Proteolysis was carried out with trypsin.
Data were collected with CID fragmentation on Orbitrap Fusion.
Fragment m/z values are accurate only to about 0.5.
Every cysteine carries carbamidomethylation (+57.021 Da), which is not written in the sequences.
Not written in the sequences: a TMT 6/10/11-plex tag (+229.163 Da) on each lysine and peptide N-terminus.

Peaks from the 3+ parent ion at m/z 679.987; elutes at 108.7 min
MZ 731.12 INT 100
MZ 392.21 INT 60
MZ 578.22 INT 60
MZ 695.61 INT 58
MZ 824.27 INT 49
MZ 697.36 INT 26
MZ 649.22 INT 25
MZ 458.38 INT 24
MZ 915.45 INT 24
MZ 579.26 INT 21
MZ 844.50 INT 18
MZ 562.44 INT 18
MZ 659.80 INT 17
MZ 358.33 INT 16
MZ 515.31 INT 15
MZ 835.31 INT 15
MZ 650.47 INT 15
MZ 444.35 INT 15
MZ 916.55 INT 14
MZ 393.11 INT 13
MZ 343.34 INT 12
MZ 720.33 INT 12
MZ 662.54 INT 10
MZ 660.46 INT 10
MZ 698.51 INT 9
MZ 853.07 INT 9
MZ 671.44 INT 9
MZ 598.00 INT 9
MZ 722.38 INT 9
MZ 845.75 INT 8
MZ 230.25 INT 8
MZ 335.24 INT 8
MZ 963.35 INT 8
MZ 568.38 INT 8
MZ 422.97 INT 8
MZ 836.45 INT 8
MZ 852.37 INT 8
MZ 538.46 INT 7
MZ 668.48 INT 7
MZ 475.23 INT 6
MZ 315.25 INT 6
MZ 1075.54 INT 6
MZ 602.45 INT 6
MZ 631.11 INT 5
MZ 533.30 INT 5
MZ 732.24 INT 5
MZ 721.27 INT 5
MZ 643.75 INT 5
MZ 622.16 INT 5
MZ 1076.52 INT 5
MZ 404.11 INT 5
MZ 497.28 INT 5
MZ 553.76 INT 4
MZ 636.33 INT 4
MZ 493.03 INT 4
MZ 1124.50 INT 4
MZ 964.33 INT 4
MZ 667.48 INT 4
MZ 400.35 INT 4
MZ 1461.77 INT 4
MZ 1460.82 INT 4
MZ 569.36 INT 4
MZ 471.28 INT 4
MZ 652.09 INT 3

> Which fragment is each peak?
  335.24 y2
  392.21 y3
  578.22 y4
  649.22 y5
  720.33 y6
  835.31 y7
  963.35 y8
  562.44 y9++
  598.00 y10++
  671.44 y11++
  358.33 b1
  568.38 b3
  697.36 b4
  844.50 b5
  915.45 b6
  458.38 b6++
  1075.54 b7
  538.46 b7++
  602.45 b8++
  659.80 b9++
  695.61 b10++
  1460.82 b11
  731.12 b11++
  824.27 b12++
  852.37 b13++
  393.11 y3 M+1
  569.36 b3 M+1
  579.26 y4 M+1
  698.51 b4 M+1
  721.27 y6 M+1
  836.45 y7 M+1
  916.55 b6 M+1
  964.33 y8 M+1
  1076.52 b7 M+1
  1461.77 b11 M+1

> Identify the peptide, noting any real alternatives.
QPLEFACQDAAWGCR
Match confidence: very strong, 99%
Lower-ranked matches: none

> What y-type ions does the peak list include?
y2, y3, y4, y5, y6, y7, y8, y9, y10 and y11.